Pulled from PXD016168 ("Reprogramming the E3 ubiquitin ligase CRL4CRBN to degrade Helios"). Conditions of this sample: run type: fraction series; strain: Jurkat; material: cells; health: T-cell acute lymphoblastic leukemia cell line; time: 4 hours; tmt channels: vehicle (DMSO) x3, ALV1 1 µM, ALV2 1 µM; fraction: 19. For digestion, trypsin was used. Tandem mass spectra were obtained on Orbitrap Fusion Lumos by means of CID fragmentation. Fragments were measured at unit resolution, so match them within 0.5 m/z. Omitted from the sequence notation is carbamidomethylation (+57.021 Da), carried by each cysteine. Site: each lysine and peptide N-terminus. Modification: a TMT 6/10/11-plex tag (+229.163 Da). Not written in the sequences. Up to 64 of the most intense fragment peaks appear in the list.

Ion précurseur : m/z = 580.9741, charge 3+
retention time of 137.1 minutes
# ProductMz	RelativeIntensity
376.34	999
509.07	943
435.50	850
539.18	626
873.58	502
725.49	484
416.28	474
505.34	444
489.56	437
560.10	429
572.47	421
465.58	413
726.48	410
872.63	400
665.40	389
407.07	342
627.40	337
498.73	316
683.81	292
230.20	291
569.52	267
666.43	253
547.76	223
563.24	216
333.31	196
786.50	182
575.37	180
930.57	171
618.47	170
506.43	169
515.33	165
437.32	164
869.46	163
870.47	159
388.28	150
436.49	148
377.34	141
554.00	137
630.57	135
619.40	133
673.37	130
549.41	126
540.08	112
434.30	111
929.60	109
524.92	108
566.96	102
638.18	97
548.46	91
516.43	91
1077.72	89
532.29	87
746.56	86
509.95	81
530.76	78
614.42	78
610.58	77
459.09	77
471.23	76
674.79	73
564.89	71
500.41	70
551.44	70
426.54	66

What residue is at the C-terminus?
Lysine, K.

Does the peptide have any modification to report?
Yes, list oxidation on M8.

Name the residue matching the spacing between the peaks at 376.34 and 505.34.
The observed gap, 129.00, agrees with the residue mass of glutamate (E), 129.04.

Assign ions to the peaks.
376.34: y1 +K | 505.34: y2 +E | 665.40: y3 +C | 333.31: y3^2 | 869.46: y5 +GM[Oxidation] | 435.50: y5^2 | 509.07: y6^2 +F | 515.33: b3 +GLD | 725.49: b5 +PL | 872.63: b6 +F | 929.60: b7 +G | 465.58: b7^2 | 539.18: b8^2 +M[Oxidation] | 683.81: b10^2 +CE | 575.37: precursor-18^3 | 377.34: y1 M+1 | 506.43: y2 M+1

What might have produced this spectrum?
GLDPLFGM[Oxidation]CEK [near certain, 99%]

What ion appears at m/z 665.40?
Peak m/z 665.40 -> y3: the last 3 residues (CEK), charge 1+.

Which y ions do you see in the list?
y1, y2, y3, y5 and y6.